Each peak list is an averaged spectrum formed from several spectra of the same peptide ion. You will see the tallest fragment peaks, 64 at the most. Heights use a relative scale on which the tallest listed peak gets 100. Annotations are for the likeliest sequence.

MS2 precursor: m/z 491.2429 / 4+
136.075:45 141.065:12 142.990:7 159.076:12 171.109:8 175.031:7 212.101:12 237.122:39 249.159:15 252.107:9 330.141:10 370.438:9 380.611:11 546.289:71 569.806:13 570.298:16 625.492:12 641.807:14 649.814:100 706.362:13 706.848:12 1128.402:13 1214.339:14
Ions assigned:
649.814  y11^2
546.289  y5
136.075  Y immonium
570.298  y10^2 13C
706.362  y12^2
569.806  y10^2
141.065  b2-H2O
159.076  b2
252.107  int(NH)
Proposed sequence: GTQTYIC[Carbamidomethyl]NVNHKPSNTK
Conf.: 90%
PTMs: carbamidomethylation on C7
Formula: C82H132N26O28S
Theoretical neutral mass: 1960.9425 Da
Share of listed intensity explained: 61%

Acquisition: The method of fragmentation was HCD.